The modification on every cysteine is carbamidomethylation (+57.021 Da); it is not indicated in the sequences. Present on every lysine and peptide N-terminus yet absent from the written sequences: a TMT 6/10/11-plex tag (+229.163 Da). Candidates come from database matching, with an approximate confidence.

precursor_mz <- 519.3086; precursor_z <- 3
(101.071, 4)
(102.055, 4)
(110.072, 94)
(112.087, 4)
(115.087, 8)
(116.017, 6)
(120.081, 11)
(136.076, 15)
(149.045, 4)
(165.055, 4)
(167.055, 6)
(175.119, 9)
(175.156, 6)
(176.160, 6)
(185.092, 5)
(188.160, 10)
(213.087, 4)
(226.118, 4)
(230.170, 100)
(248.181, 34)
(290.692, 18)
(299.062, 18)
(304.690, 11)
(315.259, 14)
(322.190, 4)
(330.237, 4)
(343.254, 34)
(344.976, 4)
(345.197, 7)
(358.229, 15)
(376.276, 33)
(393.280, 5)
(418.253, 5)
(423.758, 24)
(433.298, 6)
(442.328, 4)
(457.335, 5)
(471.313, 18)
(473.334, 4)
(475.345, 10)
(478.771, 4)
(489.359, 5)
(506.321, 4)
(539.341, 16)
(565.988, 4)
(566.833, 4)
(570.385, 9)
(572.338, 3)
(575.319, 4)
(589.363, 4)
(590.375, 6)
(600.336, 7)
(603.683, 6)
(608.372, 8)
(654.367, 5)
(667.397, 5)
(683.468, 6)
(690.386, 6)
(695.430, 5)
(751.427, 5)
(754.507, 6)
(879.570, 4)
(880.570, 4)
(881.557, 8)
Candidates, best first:
- QLHLNMDVK: high, 99%
Calculated monoisotopic mass: 1554.8958 Da
Protein match: Complement C5 (C5, A0A8I3NVC1)
What each peak is: 101.071 -> immonium Q, 110.072 -> immonium H, 230.170 -> cleaved tag, 304.690 -> b3²⁺, 330.237 -> a1, 358.229 -> b1, 376.276 -> y1, 418.253 -> b5²⁺, 457.335 -> y2-H2O, 471.313 -> b2, 475.345 -> y2, 590.375 -> y3, 608.372 -> b3

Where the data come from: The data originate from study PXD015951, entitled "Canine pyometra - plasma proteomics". The sample was sourced from Canis lupus familiaris. Plasma proteome profiles of dogs with pyometra, a uterine inflammatory disease from secondary bacterial infection, were compared with clinically healthy dogs. Six healthy and six affected bitches were analysed with TMT sixplex labelling, with a pooled internal standard in each set. Sample conditions: material: blood plasma. Cleaved with trypsin. The mass spectrometer was Q Exactive Plus.